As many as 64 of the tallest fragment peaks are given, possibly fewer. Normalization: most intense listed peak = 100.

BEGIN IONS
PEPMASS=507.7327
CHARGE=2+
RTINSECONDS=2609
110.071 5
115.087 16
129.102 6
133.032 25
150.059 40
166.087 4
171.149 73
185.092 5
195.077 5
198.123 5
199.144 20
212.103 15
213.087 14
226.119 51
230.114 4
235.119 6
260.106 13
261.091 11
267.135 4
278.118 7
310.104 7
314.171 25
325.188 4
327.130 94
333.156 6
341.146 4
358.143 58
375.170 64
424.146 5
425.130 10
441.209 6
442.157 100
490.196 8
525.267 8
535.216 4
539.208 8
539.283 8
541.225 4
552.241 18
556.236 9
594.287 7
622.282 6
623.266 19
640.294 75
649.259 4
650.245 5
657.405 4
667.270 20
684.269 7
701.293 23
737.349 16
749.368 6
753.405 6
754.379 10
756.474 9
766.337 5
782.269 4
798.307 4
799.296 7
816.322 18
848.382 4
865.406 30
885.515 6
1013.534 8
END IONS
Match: VVDPNDPQM (near certain, 99%)
Modified residues: none
Mass error: +2.0 ppm
Bond coverage: 6 of 8
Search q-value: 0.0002
Protein match: Protein mono-ADP-ribosyltransferase PARP8 (PARP8, Q8N3A8)
Position in protein: 584-592
Organism: Homo sapiens
Measured neutral mass: 1013.451 Da
Order not shown by the fragments: P4-N5
Matched peaks: 150.059 is y1 | 171.149 is a2 | 185.092 is int. DP-CO | 198.123 is int. PQ-CO | 199.144 is b2 | 212.103 is int. PN | 213.087 is int. DP | 226.119 is int. PQ | 260.106 is y2-H2O | 261.091 is y2-NH3 | 278.118 is y2 | 314.171 is b3 | 327.130 is int. DPN | 341.146 is int. DPQ | 358.143 is y3-NH3 | 375.170 is y3 | 442.157 is int. DPND | 490.196 is y4 | 525.267 is b5 | 552.241 is int. PNDPQ | 622.282 is b6-H2O | 623.266 is b6-NH3 | 640.294 is b6 | 684.269 is y6-NH3 | 701.293 is y6 | 737.349 is b7 | 798.307 is y7-H2O | 799.296 is y7-NH3 | 816.322 is y7 | 848.382 is b8-NH3 | 865.406 is b8

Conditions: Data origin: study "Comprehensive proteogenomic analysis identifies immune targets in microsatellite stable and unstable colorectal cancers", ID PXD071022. Source species: Homo sapiens. Data were acquired on peptides that had not been treated with a protease. Instrument used: Orbitrap Ascend.